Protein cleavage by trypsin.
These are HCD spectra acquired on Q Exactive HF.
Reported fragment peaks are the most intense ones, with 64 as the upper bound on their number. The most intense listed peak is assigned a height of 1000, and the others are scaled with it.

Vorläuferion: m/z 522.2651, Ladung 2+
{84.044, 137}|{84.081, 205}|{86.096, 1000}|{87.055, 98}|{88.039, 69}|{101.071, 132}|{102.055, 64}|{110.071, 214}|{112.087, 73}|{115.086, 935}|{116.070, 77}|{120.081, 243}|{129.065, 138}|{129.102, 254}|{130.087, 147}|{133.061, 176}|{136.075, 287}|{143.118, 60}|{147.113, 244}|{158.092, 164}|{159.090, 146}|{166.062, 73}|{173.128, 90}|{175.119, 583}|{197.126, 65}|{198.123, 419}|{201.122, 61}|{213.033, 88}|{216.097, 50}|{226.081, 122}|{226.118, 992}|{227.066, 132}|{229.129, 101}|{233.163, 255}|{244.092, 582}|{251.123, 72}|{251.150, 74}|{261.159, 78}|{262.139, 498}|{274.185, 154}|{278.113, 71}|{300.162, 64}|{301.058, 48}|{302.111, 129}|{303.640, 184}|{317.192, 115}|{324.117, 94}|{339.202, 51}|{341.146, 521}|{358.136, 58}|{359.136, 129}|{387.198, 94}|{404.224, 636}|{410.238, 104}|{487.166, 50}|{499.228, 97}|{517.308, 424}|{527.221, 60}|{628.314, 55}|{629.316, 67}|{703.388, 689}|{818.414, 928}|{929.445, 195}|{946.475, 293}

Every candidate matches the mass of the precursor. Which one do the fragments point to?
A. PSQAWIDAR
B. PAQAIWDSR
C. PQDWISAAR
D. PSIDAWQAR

Option C. A count of matched b and y ions gives 2 for A, 2 for B, 10 for C and 2 for D.

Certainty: 0.99
Fragment matches: 84.044 -> imm Q-NH3 | 86.096 -> imm L/I | 88.039 -> imm D | 101.071 -> imm Q | 112.087 -> imm R-NH3 | 158.092 -> y1-NH3 | 159.090 -> imm W | 173.128 -> int. IS-CO | 175.119 -> y1 | 198.123 -> a2 | 201.122 -> int. IS | 216.097 -> int. QD-CO | 226.118 -> b2 | 229.129 -> y2-NH3 | 244.092 -> int. QD | 300.162 -> y3-NH3 | 302.111 -> int. DW | 317.192 -> y3 | 324.117 -> b3-NH3 | 341.146 -> b3 | 387.198 -> y4-NH3 | 404.224 -> y4 | 499.228 -> a4 | 517.308 -> y5 | 527.221 -> b4 | 703.388 -> y6 | 818.414 -> y7 | 929.445 -> y8-NH3 | 946.475 -> y8